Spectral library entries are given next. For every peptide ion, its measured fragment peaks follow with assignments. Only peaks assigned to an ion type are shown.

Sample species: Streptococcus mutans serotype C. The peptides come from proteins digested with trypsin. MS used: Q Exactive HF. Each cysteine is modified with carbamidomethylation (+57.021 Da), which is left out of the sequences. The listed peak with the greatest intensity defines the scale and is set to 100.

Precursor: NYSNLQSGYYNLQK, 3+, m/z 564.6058
129.102 <38>(y1-H2O) 130.086 <13>(y1-NH3) 136.076 <100>(immonium Y)
147.112 <20>(y1) 200.139 <14>(internal NL-CO) 202.082 <17>(internal SN)
216.099 <3>(internal QS) 228.134 <5>(internal NL) 242.150 <4>(internal LQ)
250.118 <41>(a2) 257.160 <4>(y2-H2O) 258.144 <18>(y2-NH3)
261.088 <4>(b2-NH3) 275.172 <11>(y2) 278.113 <37>(b2)
315.167 <8>(internal SNL) 347.136 <11>(b3-H2O) 356.192 <5>(internal NLQ)
365.147 <3>(b3) 388.256 <9>(y3) 441.177 <3>(internal YYN)
461.177 <16>(b4-H2O) 479.187 <11>(b4) 485.269 <5>(y4-NH3)
502.293 <19>(y4) 592.273 <15>(b5) 648.330 <4>(y5-NH3)
665.362 <30>(y5) 828.424 <11>(y6) 885.442 <10>(y7)
972.480 <27>(y8) 1083.499 <3>(y9-NH3)
Estimated confidence: secure, 99%

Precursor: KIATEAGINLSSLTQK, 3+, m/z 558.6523
129.102 <34>(y1-H2O) 130.086 <8>(y1-NH3) 147.113 <12>(y1)
155.081 <5>(internal AT-H2O) 157.133 <23>(internal IA-CO) 173.092 <7>(internal AT)
173.128 <7>(internal LS-CO) 183.112 <6>(internal LS-H2O) 185.128 <14>(internal IA)
200.139 <23>(internal IN-CO) 201.123 <6>(internal LS) 203.102 <12>(internal TE-CO)
212.103 <5>(internal TQ-H2O) 228.134 <16>(internal IN) 230.113 <13>(internal TQ)
231.097 <14>(internal TE) 257.161 <10>(y2-H2O) 258.145 <16>(y2-NH3)
275.171 <14>(y2) 284.124 <9>(internal ATE-H2O) 285.157 <6>(internal GIN)
302.135 <10>(internal ATE) 359.153 <8>(internal TEAG) 371.191 <10>(internal EAGI)
376.219 <33>(y3) 389.202 <8>(internal SSLT) 489.304 <13>(y4)
543.316 <13>(b5) 576.335 <40>(y5) 614.352 <9>(b6)
643.377 <13>(a7) 645.356 <10>(y6-H2O) 653.361 <16>(b7-H2O)
663.366 <100>(y6) 671.372 <77>(b7) 756.456 <9>(a8)
776.451 <28>(y7) 784.456 <28>(b8) 873.467 <14>(y8-NH3)
881.473 <6>(b9-NH3) 890.493 <34>(y8) 898.497 <36>(b9)
Estimated confidence: secure, 98%

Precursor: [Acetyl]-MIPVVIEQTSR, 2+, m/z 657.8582
101.071 <2>(immonium Q) 104.053 <1>(immonium M) 146.064 <1>(a1)
169.133 <66>(internal PV-CO) 174.058 <3>(b1) 175.119 <5>(y1)
197.128 <61>(internal PV) 258.109 <3>(internal EQ) 262.151 <4>(y2)
287.142 <8>(b2) 296.196 <25>(internal PVV) 363.199 <5>(y3)
384.196 <3>(b3) 409.281 <4>(internal IPVV) 473.245 <1>(y4-H2O)
474.235 <1>(y4-NH3) 483.267 <2>(b4) 491.257 <13>(y4)
514.792 <11>(y9 2+) 538.320 <3>(internal PVVIE) 603.273 <1>(y5-NH3)
620.299 <31>(y5) 715.369 <1>(y6-H2O) 733.383 <61>(y6)
815.427 <2>(y7-NH3) 832.451 <100>(y7) 931.518 <26>(y8)
1010.564 <1>(y9-H2O) 1011.548 <2>(y9-NH3) 1028.572 <85>(y9)
Estimated confidence: secure, 99%